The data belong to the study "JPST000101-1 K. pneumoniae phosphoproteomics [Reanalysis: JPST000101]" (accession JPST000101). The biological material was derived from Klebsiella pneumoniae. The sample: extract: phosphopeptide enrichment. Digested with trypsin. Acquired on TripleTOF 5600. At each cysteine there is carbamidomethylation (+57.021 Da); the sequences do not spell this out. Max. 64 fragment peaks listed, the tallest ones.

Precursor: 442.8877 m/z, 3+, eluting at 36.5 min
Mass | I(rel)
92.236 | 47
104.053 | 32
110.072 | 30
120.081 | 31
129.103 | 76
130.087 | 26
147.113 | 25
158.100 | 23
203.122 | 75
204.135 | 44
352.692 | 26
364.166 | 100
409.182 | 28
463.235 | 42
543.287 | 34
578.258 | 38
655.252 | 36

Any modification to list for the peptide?
No, there is none to report.

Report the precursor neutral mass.
Neutral mass = 3 × (m/z − 1.00728) = 1325.641 Da.

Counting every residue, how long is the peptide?
The peptide is 12 residues long.

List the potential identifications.
VGHDLNLDVCGK
Probability: 0.99
Close rivals: none in contention

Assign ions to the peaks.
110.07,Imm-H
129.10,a2
130.09,y1-NH3
147.11,y1
204.14,y2
364.17,y3
409.18,b4
463.24,y4
578.26,y5